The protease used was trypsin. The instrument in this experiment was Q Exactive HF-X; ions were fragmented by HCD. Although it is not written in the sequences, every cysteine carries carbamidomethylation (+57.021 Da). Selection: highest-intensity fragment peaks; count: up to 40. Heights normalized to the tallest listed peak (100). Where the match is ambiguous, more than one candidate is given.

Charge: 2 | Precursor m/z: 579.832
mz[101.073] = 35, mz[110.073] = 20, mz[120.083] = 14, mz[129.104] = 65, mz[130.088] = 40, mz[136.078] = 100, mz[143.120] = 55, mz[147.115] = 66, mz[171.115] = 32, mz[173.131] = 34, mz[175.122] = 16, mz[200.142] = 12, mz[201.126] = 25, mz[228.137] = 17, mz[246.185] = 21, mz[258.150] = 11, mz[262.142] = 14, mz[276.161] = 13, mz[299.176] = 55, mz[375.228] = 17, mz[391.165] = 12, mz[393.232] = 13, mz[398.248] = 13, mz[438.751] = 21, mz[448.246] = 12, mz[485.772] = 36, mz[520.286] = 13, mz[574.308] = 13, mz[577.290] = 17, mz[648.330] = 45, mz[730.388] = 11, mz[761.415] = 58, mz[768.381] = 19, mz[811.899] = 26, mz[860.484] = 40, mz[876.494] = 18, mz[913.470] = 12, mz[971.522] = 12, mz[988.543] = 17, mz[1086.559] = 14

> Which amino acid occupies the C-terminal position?
K, lysine.

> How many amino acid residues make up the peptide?
A total of 11 residues.

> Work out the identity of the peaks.
- 147.115: y1
- 448.246: y4
- 577.290: y5
- 648.330: y6
- 761.415: y7
- 860.484: y8
- 988.543: y9
- 171.115: b2
- 299.176: b3
- 398.248: b4
- 129.104: y1-H2O
- 130.088: y1-NH3
- 971.522: y9-NH3
- 485.772: y9-H2O^2
- 143.120: a2
- 200.142: internal-VQ-CO
- 228.137: internal-VQ
- 101.073: imm Q

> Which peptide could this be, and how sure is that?
AVQVLAEEATK 0.99

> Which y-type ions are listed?
y1, y4, y5, y6, y7, y8 and y9.

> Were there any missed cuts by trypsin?
There are none.

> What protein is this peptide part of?
Oligopeptidase F (pepF, A0A1D2KUE0, Brochothrix thermosphacta), residues 35 to 45.